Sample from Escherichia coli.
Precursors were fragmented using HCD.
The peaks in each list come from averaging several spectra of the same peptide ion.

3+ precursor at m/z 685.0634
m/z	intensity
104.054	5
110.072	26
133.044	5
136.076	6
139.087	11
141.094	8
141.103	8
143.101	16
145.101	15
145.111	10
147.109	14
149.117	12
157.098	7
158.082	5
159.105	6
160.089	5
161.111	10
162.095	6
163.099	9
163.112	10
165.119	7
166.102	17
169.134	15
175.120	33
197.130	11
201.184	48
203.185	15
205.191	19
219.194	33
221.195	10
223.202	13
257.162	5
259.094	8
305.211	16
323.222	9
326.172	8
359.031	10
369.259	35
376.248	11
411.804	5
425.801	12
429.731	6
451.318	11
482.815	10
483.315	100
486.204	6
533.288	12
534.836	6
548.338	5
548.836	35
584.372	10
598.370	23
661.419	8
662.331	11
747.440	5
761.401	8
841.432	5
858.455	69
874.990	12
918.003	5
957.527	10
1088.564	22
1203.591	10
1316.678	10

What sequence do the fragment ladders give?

Since the precursor at m/z 685.0634 has charge 3+, its neutral mass is 2052.168 Da.

Here is the y series, read from the C-terminus and starting from water plus a proton (19.018):
y1 175.120: +156.102 = R
y? 533.288: +358.168 = an unresolved gap
y? 662.331: +129.043 = E
y? 761.401: +99.070 = V
y? 858.455: +97.054 = P
y? 957.527: +99.072 = V
y? 1088.564: +131.037 = M
y? 1203.591: +115.027 = D
y? 1316.678: +113.087 = L/I
The gap from the last y ion to the whole peptide (MH+) is 736.50, which corresponds to K(+304.21) with the terminal +304.21

Together the steps give (+304.21)-K(+304.21)LDMVPVE[358.168]R, with each open stretch written as its mass. Read L as L or I.

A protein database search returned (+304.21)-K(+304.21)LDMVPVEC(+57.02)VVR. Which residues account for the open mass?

C(+57.02)VV weighs 358.167, for the gap of 358.168.
The whole peptide comes to 2052.169 Da, against 2052.168 measured.

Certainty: confident
Peak assignments: 104.054 (immonium M); 133.044 (immonium C(cam)); 169.134 (internal VP-CO); 175.120 (y1); 197.130 (internal VP); 257.162 (y2-NH3); 305.211 (cleaved tag); 326.172 (internal PVE); 369.259 (b1++); 425.801 (b2++); 429.731 (y7++); 483.315 (b3++); 486.204 (internal PVEC(+57.02)); 533.288 (y4); 548.836 (b4++); 598.370 (b5++); 662.331 (y5); 761.401 (y6); 841.432 (y7-NH3); 858.455 (y7); 957.527 (y8); 1088.564 (y9); 1203.591 (y10); 1316.678 (y11)